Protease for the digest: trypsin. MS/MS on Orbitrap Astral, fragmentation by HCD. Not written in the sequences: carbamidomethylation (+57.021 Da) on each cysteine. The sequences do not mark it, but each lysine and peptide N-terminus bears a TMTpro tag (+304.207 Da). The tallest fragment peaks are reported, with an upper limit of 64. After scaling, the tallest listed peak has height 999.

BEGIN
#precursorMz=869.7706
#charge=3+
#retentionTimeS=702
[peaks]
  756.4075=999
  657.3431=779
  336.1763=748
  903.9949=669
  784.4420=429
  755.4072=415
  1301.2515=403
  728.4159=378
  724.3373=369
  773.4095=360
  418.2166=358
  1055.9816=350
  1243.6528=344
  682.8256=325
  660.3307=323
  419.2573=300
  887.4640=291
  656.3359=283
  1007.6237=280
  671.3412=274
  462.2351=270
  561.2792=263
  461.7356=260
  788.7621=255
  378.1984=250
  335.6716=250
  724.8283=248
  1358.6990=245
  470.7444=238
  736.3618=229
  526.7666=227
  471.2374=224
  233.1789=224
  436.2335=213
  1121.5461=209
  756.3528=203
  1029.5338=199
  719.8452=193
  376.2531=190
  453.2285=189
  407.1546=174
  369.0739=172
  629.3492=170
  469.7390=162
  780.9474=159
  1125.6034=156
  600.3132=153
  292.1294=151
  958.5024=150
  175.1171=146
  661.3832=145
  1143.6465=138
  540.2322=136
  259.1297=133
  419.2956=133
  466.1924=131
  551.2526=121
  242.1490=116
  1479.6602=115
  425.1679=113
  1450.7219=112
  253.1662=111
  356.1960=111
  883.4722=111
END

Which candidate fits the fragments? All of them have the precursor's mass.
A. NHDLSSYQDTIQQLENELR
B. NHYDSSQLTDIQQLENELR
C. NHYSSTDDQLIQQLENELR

A, sequence NHDLSSYQDTIQQLENELR.

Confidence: high
Annotated peaks: y1 at 175.1171, b3++ at 336.1763, y6-H2O++ at 378.1984, YQD internal at 407.1546, b1 at 419.2573, b5++ at 436.2335, SSYQ internal at 466.1924, b6-H2O++ at 470.7444, b6-NH3++ at 471.2374, b7++ at 561.2792, y5 at 660.3307, b3 at 671.3412, b9++ at 682.8256, b10-H2O++ at 724.3373, b10-NH3++ at 724.8283, y6-H2O at 755.4072, y6 at 773.4095, b4 at 784.4420, y7-H2O at 883.4722, b6 at 958.5024, y8 at 1029.5338, b7 at 1121.5461, y9-NH3 at 1125.6034, y10 at 1243.6528, y11 at 1358.6990